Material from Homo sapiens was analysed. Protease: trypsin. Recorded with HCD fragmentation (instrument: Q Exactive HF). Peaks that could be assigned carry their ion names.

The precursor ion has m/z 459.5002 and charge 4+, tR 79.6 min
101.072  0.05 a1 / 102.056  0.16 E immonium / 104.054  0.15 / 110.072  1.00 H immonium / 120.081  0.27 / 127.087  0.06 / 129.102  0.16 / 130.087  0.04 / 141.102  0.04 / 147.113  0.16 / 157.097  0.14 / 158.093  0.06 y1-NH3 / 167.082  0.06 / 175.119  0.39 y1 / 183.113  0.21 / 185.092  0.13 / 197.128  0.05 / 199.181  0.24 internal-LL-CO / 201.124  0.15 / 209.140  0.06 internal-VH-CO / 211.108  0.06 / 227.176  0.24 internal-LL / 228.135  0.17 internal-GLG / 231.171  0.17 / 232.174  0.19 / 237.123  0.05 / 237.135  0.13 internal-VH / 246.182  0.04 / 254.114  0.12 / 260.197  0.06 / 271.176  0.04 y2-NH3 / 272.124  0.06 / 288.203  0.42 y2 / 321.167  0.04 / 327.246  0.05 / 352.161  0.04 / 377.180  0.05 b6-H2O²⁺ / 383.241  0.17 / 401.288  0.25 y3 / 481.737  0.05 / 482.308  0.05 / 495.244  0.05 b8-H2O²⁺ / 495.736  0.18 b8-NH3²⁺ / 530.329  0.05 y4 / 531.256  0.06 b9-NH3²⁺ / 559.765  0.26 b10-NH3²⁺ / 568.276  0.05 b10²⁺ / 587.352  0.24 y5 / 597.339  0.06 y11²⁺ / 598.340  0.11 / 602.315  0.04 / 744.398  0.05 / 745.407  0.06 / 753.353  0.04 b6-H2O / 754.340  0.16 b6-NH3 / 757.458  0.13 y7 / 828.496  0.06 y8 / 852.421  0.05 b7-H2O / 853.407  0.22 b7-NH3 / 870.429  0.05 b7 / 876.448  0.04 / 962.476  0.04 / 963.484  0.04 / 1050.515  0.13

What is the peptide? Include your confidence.
QLRDEEVHAGLGELLR (99%)

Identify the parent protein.
Serpin H1 (SERPINH1, P50454), residues 101 to 116.

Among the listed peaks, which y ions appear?
y1, y2, y3, y4, y5, y7, y8 and y11.

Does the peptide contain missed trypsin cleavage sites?
Missed cleavage count: 1; located after R3.